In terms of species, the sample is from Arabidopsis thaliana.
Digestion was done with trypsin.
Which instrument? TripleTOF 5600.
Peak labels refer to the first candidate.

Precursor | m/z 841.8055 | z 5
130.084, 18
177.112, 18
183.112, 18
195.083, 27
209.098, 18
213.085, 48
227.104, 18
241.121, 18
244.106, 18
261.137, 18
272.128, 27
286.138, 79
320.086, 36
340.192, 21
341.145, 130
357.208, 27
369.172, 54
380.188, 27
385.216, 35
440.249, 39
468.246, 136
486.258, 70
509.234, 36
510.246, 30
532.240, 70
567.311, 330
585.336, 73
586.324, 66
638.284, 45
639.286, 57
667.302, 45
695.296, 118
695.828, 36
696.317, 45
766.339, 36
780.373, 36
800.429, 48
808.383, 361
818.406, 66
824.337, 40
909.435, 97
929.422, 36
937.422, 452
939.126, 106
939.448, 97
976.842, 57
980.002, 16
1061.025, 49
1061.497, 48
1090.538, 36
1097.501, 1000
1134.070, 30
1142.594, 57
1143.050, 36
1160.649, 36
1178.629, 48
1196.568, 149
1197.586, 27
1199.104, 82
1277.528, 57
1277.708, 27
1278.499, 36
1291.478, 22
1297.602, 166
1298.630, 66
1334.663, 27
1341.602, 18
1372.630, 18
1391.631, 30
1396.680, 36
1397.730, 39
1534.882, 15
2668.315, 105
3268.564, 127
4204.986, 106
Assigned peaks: y7 800.429; y10 1178.629; y11 1277.708; y19 2+ 1061.025; y21 2+ 1199.104; y24 2668.315; y24 2+ 1334.663; y25 3+ 939.126; b3 380.188; b4 509.234; b5 638.284; b6 695.296; b7 808.383; b8 937.422; b11 2+ 639.286; b12 2+ 695.828; b29 3268.564; y1-NH3 130.084; y3-H2O 357.208; b12-H2O 1372.630; a6 667.302; a8 909.435; precursor 4204.986; int PDQ 341.145
Putative peptide: IHEEEGIEPDQLM[Oxidation]GDVLYYGDNHSAVVQLHGRPDVEK [0.90]
Elemental formula: C182H278N50O63S
Monoisotopic mass: 4203.9808 Da
Precursor mass error: +2.5 ppm
Intensity explained: 38%
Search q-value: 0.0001
Precursor neutral mass: 4203.991 Da
Order not fixed by the main ion series: I1-E3, P9-Q11, G14-V16, L17-Y18, Y19-V26, Q28-L29, G31-K37